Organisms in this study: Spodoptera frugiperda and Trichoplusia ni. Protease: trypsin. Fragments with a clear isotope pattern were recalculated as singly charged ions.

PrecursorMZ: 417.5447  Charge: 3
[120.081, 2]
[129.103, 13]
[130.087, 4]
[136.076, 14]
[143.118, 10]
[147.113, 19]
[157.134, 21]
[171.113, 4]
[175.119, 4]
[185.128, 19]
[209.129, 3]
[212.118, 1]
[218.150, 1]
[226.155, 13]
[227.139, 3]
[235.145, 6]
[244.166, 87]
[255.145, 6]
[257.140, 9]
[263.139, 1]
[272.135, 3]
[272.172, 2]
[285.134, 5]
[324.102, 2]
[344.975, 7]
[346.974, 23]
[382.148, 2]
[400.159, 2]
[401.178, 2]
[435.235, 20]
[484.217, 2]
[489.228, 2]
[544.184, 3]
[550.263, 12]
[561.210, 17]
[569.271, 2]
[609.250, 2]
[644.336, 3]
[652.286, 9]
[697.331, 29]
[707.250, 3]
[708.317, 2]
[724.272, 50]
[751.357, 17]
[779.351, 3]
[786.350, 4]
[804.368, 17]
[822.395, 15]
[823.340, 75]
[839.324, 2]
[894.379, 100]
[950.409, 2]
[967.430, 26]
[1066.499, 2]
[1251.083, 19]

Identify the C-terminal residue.
K = lysine.

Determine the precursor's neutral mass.
By the relation M = (m/z − 1.00728) × 3, M is 1249.612 Da.

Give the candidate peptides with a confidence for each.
{"IAVYC[+57.0215]ERDPK": "secure"}

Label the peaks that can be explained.
147.113 [y(1)] | 244.166 [y(2)] | 644.336 [y(5)] | 804.368 [y(6)] | 967.430 [y(7)] | 484.217 [y(7)++] | 1066.499 [y(8)] | 569.271 [y(9)++] | 185.128 [b(2)] | 129.103 [y(1)-H2O] | 130.087 [y(1)-NH3] | 226.155 [y(2)-H2O] | 227.139 [y(2)-NH3] | 786.350 [y(6)-H2O] | 950.409 [y(7)-NH3] | 157.134 [a(2)] | 401.178 [internal-ERD] | 561.210 [internal-C[+57.0215]ERD] | 609.250 [internal-YC[+57.0215]ER] | 136.076 [Y immonium]

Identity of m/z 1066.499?
m/z 1066.499 is due to y(8), that is, the last 8 residues (VYCERDPK), charge 1+.

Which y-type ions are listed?
y1, y2, y5, y6, y7, y8 and y9.